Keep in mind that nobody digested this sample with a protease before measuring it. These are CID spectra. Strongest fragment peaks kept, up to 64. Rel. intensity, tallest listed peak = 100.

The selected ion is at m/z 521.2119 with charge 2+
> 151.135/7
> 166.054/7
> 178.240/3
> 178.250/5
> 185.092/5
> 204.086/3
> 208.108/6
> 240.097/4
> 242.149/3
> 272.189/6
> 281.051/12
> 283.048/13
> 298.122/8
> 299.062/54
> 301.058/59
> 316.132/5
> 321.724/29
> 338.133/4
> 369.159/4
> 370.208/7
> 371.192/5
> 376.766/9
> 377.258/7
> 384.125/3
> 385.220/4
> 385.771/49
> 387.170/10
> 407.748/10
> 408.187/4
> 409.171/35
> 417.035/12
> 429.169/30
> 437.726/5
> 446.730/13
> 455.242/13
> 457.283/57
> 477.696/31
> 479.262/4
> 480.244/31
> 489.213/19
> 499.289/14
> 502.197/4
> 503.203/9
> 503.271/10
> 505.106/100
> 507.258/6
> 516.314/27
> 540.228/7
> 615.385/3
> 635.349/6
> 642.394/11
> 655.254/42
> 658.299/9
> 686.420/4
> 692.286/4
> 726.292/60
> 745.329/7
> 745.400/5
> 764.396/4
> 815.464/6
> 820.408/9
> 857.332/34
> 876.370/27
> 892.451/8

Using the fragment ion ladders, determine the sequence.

The precursor at m/z 521.2119 with charge 2+ has a neutral mass of 1040.409 Da.

For the y series, read from the C-terminus and start from water plus a proton (19.018):
y1 166.054: +147.036 = M(+15.99)
y3 384.125: +218.071 = possibly A + M(+15.99), or M + S (order not shown)
y4 540.228: +156.103 = R
y5 655.254: +115.026 = D
y6 726.292: +71.038 = A
y7 857.332: +131.040 = M
What is left from the last y ion to MH+: 184.08 = possibly P + S (order not shown)

Starting from a proton (1.007), the b series reads from the N-terminus:
b2 185.092: +184.085 = possibly P + S (order not shown)
b3 316.132: +131.040 = M
b4 387.170: +71.038 = A
b5 502.197: +115.027 = D
b6 658.299: +156.102 = R
b7 745.329: +87.030 = S
b8 876.370: +131.041 = M
MH+ less water exceeds the last b ion by 147.04, corresponding to M(+15.99)

Sequence with mass gaps: <gap 184.085>MADRSMM[Oxidation].

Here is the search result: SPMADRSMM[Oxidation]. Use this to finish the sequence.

The gap of 184.085 is SP, calculated 184.085.
The peptide's calculated mass is 1040.409 Da.

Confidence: very strong
Marked peaks:
y1	166.054
b2	185.092
b3-18	298.122
b3	316.132
b4-18	369.159
y3	384.125
b4	387.170
y7^2+	429.169
y8^2+	477.696
prec-64^2+	489.213
b5	502.197
y4	540.228
y5	655.254
b6	658.299
y6	726.292
b7	745.329
y7	857.332
b8	876.370